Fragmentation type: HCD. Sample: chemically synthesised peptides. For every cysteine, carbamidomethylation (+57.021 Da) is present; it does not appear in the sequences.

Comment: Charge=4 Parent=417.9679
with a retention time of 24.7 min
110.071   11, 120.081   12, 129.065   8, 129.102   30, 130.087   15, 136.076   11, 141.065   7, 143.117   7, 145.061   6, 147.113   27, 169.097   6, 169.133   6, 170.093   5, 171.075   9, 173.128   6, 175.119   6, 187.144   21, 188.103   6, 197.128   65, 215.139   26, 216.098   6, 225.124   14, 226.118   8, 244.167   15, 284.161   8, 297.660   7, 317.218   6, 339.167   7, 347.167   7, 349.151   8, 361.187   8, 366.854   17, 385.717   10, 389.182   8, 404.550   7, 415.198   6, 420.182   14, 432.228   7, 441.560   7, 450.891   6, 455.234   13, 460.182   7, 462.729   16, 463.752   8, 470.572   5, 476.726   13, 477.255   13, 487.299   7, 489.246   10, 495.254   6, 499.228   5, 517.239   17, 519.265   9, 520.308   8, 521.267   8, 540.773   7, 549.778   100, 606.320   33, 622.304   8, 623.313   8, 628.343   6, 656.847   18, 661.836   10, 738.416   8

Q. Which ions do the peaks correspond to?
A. [(110.071, "immonium H"), (129.102, "y1-H2O"), (130.087, "y1-NH3"), (147.113, "y1"), (188.103, "int NT-CO"), (215.139, "a2"), (216.098, "int NT"), (225.124, "b2-H2O"), (317.218, "y3"), (339.167, "b3-H2O"), (366.854, "y10(3+)"), (404.550, "y11(3+)"), (455.234, "y8-NH3(2+)"), (463.752, "y8(2+)"), (477.255, "y4"), (521.267, "y9(2+)"), (540.773, "y10-H2O(2+)"), (549.778, "y10(2+)"), (606.320, "y11(2+)"), (656.847, "y12(2+)")]

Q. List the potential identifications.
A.
1. ELNTLGDRVGHCGIK - 99%

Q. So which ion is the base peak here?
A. The peak at m/z 549.778 is the ion y10(2+), which here means the last 10 residues (GDRVGHCGIK), charge 2+.